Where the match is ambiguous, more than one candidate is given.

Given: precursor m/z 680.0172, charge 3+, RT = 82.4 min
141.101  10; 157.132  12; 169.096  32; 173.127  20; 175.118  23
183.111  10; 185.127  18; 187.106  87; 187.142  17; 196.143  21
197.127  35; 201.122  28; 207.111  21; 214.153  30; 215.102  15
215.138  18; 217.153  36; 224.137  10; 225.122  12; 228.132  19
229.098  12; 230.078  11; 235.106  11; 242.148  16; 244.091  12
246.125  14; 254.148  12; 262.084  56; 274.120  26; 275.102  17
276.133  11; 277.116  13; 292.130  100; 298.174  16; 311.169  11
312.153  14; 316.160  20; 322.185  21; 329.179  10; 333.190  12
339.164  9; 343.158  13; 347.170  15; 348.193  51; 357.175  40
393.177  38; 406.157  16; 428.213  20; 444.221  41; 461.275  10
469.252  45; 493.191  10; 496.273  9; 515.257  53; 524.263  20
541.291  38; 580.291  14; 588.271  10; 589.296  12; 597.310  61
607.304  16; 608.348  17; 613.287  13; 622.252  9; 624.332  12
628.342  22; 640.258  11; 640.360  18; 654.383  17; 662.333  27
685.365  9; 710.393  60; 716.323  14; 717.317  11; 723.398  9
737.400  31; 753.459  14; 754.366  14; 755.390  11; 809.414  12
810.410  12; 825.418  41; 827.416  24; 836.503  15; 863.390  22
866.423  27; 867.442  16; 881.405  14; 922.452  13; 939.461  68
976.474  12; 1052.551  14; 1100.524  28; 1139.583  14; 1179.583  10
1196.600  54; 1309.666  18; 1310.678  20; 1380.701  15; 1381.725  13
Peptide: DVPAFQALGSLNDLQFFR, almost certain
PTMs: none | Formula: C94H140N24O27 | Theoretical neutral mass: 2037.0320 Da | Mass error: -1.1 ppm | Matched intensity: 36% | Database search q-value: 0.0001 | From protein: Zinc-alpha-2-glycoprotein (AZGP1, P25311) | Protein positions: 43-60 | Measured neutral mass: 2037.030 Da | Termini: one end was not made by the enzyme | Order not shown by the fragments: D1-V2, A4-Q6
Peak assignments:
175.118 → y1
322.185 → y2
469.252 → y3
597.310 → y4
710.393 → y5
825.418 → y6
939.461 → y7
1052.551 → y8
1139.583 → y9
1196.600 → y10
1309.666 → y11
1380.701 → y12
215.102 → b2
312.153 → b3
580.291 → y4-NH3
1179.583 → y10-NH3
187.106 → a2
242.148 → ALG internal
329.179 → ALGS internal
343.158 → LND internal
347.170 → AFQ internal
357.175 → DLQ internal
444.221 → PAFQ internal
515.257 → PAFQA internal
628.342 → PAFQAL internal
1310.678 → y11 M+1

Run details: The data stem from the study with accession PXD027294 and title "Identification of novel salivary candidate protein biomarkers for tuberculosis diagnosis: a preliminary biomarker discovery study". Source species: Homo sapiens. The protease used was trypsin. Acquisition details: instrument Q Exactive, fragmentation HCD.